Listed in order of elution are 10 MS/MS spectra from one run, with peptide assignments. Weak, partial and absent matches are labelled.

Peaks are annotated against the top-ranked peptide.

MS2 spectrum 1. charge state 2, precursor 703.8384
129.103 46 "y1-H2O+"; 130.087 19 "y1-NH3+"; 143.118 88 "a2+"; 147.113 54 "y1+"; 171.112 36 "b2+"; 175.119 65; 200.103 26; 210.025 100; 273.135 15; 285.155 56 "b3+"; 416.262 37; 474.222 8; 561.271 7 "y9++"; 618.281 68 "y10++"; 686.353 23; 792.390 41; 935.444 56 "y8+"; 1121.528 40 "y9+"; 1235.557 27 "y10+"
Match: AVNWSDDRDSIK via the M+1 peak
Match probability: 85%
Runners-up: none of these (15%)

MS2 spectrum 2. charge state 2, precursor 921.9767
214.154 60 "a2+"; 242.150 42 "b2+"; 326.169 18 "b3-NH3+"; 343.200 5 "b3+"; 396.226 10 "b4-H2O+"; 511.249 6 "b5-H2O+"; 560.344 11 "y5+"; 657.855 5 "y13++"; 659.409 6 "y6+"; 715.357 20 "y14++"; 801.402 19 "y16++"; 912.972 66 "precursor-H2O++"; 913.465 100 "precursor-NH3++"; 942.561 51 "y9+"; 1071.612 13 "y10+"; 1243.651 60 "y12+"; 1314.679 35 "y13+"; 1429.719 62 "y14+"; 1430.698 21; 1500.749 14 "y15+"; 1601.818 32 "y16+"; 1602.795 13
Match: QITAN[Deamidated]AGDEPSVVADKVK
Match probability: 99%

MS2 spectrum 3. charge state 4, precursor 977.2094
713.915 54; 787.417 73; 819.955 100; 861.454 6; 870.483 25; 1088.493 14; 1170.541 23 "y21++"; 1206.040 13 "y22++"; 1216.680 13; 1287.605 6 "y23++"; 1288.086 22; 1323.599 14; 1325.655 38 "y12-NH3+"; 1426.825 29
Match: VKGNDAVYAAGDVAYATC[Carbamidomethyl]DELGNHAVMSC[Carbamidomethyl]QHAIALGR via the M+1 peak
Match probability: 55%
Runners-up: none of these (45%)

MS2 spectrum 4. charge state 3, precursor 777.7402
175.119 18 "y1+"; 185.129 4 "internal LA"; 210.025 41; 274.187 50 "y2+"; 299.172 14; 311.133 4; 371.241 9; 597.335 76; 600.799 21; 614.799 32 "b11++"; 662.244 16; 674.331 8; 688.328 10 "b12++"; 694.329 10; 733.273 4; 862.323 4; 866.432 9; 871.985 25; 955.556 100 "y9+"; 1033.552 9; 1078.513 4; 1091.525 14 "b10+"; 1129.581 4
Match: AEAC[Carbamidomethyl]LAHLPQHFPGVIISDVR via the M+1 peak
Match probability: 90%

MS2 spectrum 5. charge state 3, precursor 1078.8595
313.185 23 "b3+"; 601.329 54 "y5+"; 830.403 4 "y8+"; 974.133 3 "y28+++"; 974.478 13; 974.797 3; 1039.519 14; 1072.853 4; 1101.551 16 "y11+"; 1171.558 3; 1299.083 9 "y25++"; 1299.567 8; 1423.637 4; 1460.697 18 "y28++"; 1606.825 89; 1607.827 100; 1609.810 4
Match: QALPLLEQADNQDDAASTLHTAVGGDPELSR via the M+2 peak
Match probability: 55%
Runners-up: none of these (45%)

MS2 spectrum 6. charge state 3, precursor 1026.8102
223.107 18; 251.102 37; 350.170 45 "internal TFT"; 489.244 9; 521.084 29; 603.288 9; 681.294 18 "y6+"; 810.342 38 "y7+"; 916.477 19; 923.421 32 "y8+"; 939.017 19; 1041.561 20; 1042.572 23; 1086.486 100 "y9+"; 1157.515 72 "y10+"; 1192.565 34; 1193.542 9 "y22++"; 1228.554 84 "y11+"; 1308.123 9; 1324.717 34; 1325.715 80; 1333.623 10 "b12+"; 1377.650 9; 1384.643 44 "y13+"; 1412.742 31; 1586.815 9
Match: LQTFTTHSAC[Carbamidomethyl]SVTQMGVAAYLENGGYDR via the M+1 peak
Match probability: 90%

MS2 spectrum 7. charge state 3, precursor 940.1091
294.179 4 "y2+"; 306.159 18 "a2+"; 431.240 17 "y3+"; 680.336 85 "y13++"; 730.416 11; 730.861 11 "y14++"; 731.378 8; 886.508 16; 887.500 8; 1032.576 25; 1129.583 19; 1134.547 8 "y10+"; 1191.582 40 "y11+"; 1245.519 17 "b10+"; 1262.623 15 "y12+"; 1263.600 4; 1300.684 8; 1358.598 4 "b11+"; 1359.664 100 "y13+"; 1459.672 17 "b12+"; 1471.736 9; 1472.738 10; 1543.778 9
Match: WFN[Deamidated]DEKGYGFITPAGGGDDLFVHFK
Match probability: 75%
Runners-up: none of these (25%)

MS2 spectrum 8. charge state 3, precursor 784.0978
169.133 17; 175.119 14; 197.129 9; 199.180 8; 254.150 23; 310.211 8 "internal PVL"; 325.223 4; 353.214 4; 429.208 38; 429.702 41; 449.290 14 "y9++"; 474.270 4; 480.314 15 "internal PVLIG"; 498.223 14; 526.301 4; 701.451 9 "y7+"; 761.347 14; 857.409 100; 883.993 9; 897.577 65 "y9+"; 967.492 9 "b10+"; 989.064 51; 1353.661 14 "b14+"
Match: GGGIVEHFGLGVDDVPVLIGTLGK via the M+1 peak
Match probability: 60%
Runners-up: none of these (40%)

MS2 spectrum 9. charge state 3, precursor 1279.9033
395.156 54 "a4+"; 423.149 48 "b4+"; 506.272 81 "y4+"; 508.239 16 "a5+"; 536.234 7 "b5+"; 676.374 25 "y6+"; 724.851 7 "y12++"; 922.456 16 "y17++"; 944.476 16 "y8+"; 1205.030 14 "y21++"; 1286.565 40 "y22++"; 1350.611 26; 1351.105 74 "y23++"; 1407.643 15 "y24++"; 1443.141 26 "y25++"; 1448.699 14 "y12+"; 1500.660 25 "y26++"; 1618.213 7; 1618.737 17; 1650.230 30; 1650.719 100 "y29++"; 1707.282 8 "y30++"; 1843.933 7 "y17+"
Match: GSDYIGDQDAIEYM[Oxidation]C[Carbamidomethyl]Q[Deamidated]EGPAAVFELDHMGLPFSR via the M+2 peak
Match probability: 90%

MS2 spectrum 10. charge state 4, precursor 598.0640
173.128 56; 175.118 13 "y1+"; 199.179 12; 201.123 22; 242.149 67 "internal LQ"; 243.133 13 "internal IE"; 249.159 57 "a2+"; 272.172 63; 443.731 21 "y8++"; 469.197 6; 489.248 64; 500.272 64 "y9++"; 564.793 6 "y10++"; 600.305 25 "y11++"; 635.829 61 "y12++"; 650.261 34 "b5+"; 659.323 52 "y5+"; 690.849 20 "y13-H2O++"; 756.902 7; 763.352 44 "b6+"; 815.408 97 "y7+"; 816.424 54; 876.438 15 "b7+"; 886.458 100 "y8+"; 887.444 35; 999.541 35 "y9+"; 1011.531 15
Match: YIEDELILQAAELAGVHEFAR via the M+2 peak
Match probability: 98%

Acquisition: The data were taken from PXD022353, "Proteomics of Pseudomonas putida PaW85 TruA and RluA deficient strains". The material is from Pseudomonas putida KT2440. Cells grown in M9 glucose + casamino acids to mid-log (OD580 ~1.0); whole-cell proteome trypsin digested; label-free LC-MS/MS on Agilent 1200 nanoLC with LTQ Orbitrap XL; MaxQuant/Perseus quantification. Conditions of this sample: strain: PaW85 (KT2440 isogenic); material: whole cells; genotype: rluA deletion; medium: M9 glucose + casamino acids; time: mid-log phase. The enzyme used for digestion was trypsin. Acquisition was done on LTQ Orbitrap XL.